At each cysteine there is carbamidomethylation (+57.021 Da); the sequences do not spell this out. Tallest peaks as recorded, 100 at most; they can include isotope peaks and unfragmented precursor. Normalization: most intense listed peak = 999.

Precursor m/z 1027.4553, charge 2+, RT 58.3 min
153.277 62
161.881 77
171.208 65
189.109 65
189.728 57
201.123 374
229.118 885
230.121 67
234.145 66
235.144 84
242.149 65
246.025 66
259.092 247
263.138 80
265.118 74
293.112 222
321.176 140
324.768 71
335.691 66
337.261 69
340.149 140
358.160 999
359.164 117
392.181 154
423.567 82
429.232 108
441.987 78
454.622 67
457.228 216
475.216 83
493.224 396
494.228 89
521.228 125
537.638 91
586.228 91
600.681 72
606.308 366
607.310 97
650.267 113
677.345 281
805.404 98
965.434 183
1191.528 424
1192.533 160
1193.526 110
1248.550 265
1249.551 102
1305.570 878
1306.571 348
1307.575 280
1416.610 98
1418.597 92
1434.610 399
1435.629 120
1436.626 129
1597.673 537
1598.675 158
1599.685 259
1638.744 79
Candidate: VEEVYEGGPECQALGDSSK
Assignment confidence: 0.99
Other possibilities: none
Calculated mass: 2052.8946 Da; Precursor error: +0.7 ppm; Backbone bonds with an ion: 14 of 18; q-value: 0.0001; Source protein: Fibrinogen alpha chain (fga, A0A671UFZ0); Position in protein: 396-414; Order not fixed by the main ion series: V1-E2, P9-E10, G15-D16, S18-K19
Ion assignments: 201.123 (a2); 229.118 (b2); 230.121 (b2 isotope); 234.145 (y2); 235.144 (internal-VY-CO); 242.149 (internal-ALG); 259.092 (internal-EE); 263.138 (internal-VY); 265.118 (internal-YE-CO); 293.112 (internal-YE); 321.176 (y3); 340.149 (b3-H2O); 358.160 (b3); 359.164 (b3 isotope); 392.181 (internal-EVY); 429.232 (a4); 457.228 (b4); 475.216 (y5-H2O); 493.224 (y5); 494.228 (y5 isotope); 586.228 (internal-PECQA); 606.308 (y6); 607.310 (y6 isotope); 677.345 (y7); 805.404 (y8); 965.434 (y9); 1191.528 (y11); 1192.533 (y11 isotope); 1248.550 (y12); 1249.551 (y12 isotope); 1305.570 (y13); 1306.571 (y13 isotope); 1307.575 (y13 2nd isotope); 1416.610 (y14-H2O); 1434.610 (y14); 1597.673 (y15); 1598.675 (y15 isotope); 1599.685 (y15 2nd isotope)

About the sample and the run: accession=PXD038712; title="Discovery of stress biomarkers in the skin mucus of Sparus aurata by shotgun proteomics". Sample organism: Sparus aurata. The peptides result from digestion with trypsin. Source instrument: Q Exactive.